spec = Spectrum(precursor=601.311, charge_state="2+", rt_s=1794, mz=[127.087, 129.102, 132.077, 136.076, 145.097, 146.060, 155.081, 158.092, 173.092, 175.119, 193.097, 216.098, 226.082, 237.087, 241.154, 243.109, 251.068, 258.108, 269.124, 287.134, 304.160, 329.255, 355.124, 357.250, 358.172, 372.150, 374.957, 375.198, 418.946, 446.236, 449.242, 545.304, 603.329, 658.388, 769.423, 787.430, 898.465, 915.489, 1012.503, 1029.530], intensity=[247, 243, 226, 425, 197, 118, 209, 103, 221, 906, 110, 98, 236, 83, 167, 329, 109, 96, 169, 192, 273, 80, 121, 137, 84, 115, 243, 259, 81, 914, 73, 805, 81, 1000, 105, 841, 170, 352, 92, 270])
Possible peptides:
#1 ATNQELVAAER - secure, 99%
Elemental formula: C49H84N16O19
Explained intensity: 74%
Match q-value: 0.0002
Taxon: Salpingoeca rosetta
Ions assigned: 145.10 is a2 | 155.08 is b2-H2O | 158.09 is y1-NH3 | 173.09 is b2 | 175.12 is y1 | 216.10 is internal-TN | 243.11 is internal-NQ | 258.11 is internal-QE | 269.12 is b3-H2O | 287.13 is b3 | 304.16 is y2 | 358.17 is y3-NH3 | 372.15 is internal-NQE | 375.20 is y3 | 446.24 is y4 | 449.24 is y8-H2O^2 | 545.30 is y5 | 658.39 is y6 | 769.42 is y7-H2O | 787.43 is y7 | 898.47 is b9 | 915.49 is y8 | 1012.50 is y9-NH3 | 1029.53 is y9

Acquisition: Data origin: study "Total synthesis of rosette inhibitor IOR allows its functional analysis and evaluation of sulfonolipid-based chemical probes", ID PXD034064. The study examines the function and protein binding partners of the bacterial sulfonolipid IOR-1A, an inhibitor of rosette formation in the choanoflagellate Salpingoeca rosetta. Synthetic photoaffinity IOR probes were applied to live cells or lysates of S. rosetta and of the bacteria Algoriphagus machipongonensis and Echinicola pacifica. After UV crosslinking, probe-bound proteins were enriched and identified by chemical proteomics. Photoaffinity probe (7.5 µM) labelling with UV crosslinking, then click chemistry to biotin-TAMRA. Streptavidin enrichment with on-bead trypsin/Lys-C digestion, or in-gel digestion. Nano-LC on a 50 cm C18 column, DDA on Q Exactive Plus/HF. The sample was digested using trypsin.